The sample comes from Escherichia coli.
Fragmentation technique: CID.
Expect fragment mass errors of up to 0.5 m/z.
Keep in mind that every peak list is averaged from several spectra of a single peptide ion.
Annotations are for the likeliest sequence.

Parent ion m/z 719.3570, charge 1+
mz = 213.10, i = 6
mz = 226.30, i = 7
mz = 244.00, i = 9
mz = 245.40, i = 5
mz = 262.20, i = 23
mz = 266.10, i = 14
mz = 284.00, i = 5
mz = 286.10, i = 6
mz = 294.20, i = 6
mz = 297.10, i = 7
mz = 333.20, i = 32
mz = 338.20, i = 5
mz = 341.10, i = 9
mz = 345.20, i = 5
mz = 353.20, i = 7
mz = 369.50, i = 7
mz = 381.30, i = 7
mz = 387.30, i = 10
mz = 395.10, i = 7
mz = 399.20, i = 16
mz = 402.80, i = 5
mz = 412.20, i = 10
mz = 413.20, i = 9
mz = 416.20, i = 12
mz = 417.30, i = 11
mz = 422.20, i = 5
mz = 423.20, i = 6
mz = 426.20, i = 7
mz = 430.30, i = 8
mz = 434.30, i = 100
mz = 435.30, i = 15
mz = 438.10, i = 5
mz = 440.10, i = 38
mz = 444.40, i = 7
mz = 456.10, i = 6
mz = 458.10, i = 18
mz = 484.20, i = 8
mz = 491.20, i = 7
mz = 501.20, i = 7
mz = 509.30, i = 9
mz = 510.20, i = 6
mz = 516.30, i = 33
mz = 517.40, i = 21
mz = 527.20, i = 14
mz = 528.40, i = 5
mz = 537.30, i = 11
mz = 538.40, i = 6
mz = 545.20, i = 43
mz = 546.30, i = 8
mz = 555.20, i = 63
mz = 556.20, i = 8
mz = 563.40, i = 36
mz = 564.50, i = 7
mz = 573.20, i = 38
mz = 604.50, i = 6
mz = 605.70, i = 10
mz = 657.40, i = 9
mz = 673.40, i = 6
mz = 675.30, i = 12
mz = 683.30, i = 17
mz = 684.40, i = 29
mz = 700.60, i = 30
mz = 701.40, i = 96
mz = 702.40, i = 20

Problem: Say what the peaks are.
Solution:
- y2, 262.20
- y3, 333.20
- b4, 387.30
- y4-H2O, 416.20
- y4, 434.30
- y4 isotope, 435.30
- b5-H2O, 440.10
- b5, 458.10
- a6, 545.20
- b6-H2O, 555.20
- b6-H2O isotope, 556.20
- y5, 563.40
- y5 isotope, 564.50
- b6, 573.20
- parent-H2O, 701.40

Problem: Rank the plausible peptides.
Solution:
1. GVETADK | near certain

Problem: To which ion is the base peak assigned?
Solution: The peak at m/z 434.30 is assigned to y4, which represents the last 4 residues (TADK), charge 1+.

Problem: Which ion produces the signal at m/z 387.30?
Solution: m/z 387.30 represents b4, namely the first 4 residues (GVET), charge 1+.

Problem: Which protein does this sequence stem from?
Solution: Ribose import binding protein RbsB (rbsB, P02925), residues 269 to 275.